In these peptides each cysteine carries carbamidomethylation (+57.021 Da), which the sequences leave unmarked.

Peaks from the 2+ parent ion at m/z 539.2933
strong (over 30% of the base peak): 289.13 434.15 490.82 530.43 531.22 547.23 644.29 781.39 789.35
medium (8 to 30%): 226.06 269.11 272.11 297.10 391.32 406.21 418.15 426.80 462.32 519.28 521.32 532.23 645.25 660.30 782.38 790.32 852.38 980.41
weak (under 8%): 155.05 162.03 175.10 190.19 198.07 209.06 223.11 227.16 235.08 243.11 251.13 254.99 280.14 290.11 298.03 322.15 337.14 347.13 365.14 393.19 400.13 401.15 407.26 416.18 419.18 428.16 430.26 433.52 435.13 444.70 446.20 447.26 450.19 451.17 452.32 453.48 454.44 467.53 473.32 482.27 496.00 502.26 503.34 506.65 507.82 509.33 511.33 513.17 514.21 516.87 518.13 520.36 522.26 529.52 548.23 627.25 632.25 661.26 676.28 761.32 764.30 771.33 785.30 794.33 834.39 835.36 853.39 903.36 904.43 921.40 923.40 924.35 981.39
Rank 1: PGAAHILENR (secure, 99%)
PTMs: none
Formula: C46H76N16O14
Calculated mass: 1076.5727 Da
Mass error: -0.6 ppm
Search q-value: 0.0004
Cleavage: one end was not made by the enzyme
Assigned peaks:
175.10	y1 +R
289.13	y2 +N
418.15	y3 +E
531.22	y4 +L
644.29	y5 +I
781.39	y6 +H
391.32	y6^2
852.38	y7 +A
426.80	y7^2
923.40	y8 +A
462.32	y8^2
980.41	y9 +G
490.82	y9^2
155.05	b2 +PG
226.06	b3 +A
297.10	b4 +A
434.15	b5 +H
547.23	b6 +I
660.30	b7 +L
789.35	b8 +E
903.36	b9 +N
272.11	y2-NH3
514.21	y4-NH3
627.25	y5-NH3
834.39	y7-H2O
416.18	b5-H2O
771.33	b8-H2O
269.11	a4
406.21	a5
519.28	a6
761.32	a8
530.43	precursor-H2O^2
419.18	y3 M+1
435.13	b5 M+1
532.23	y4 M+1
548.23	b6 M+1
645.25	y5 M+1
661.26	b7 M+1
782.38	y6 M+1
790.32	b8 M+1
853.39	y7 M+1
904.43	b9 M+1
924.35	y8 M+1
981.39	y9 M+1

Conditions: Conditions of this sample: run type: standard; material: synthetic tryptic peptide pool. Instrument and fragmentation method: Orbitrap Fusion ETD, CID. Low-resolution MS/MS; allow 0.5 m/z on fragment masses. The peptides are synthetic standards.